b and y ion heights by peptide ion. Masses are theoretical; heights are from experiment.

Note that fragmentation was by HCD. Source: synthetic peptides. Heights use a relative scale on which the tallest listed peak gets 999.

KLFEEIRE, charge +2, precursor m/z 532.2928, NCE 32
<peaks>
(242.186) 70 b2
(304.162) 20 y2
(389.255) 20 b3
(417.246) 130 y3
(458.766) 10 b7++
(546.288) 110 y4
(647.340) 20 b5
(675.331) 200 y5
(760.424) 10 b6
(822.399) 999 y6
(935.483) 609 y7
</peaks>

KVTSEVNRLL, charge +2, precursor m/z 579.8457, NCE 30
<peaks>
(132.102) 51 y1
(228.171) 152 b2
(329.218) 68 b3
(457.756) 102 b8++
(514.298) 119 b9++
(515.330) 68 y4
(545.293) 34 b5
(614.398) 119 y5
(743.441) 85 y6
(830.473) 220 y7
(914.505) 17 b8
(931.521) 999 y8
(1030.589) 305 y9
</peaks>

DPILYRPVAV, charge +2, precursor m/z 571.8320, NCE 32
<peaks>
(118.086) 80 y1
(189.123) 60 y2
(213.087) 240 b2
(288.192) 30 y3
(326.171) 290 b3
(385.245) 40 y4
(439.255) 70 b4
(514.319) 50 y9++
(541.346) 120 y5
(704.409) 649 y6
(758.420) 20 b6
(817.493) 999 y7
(930.577) 280 y8
(954.541) 20 b8
(1025.578) 30 b9
</peaks>

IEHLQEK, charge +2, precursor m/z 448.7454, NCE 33
<peaks>
(147.113) 450 y1
(243.134) 180 b2
(259.153) 30 y4++
(276.155) 210 y2
(327.682) 999 y5++
(380.193) 589 b3
(392.203) 180 y6++
(404.214) 320 y3
(493.277) 100 b4
(517.298) 699 y4
(621.336) 70 b5
(654.357) 799 y5
(750.378) 50 b6
(783.400) 519 y6
</peaks>

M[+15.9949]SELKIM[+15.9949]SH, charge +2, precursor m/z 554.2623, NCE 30
<peaks>
(156.077) 999 y1
(235.075) 692 b2
(243.109) 538 y2
(364.117) 589 b3
(372.707) 77 y6++
(390.144) 333 y3
(437.229) 102 y7++
(476.728) 51 b8++
(477.201) 205 b4
(480.745) 154 y8++
(503.228) 487 y4
(605.296) 102 b5
(631.323) 563 y5
(718.380) 179 b6
(744.407) 435 y6
(865.416) 154 b7
(873.450) 205 y7
(952.448) 179 b8
(960.482) 154 y8
</peaks>

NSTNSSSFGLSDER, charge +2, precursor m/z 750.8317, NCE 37
<peaks>
(175.119) 310 y1
(202.082) 330 b2
(303.130) 90 b3
(304.162) 999 y2
(419.188) 60 y3
(504.205) 30 b5
(506.221) 280 y4
(619.305) 110 y5
(676.326) 609 y6
(823.394) 360 y7
(910.427) 430 y8
(997.458) 440 y9
(1084.491) 420 y10
(1198.533) 360 y11
(1299.581) 110 y12
</peaks>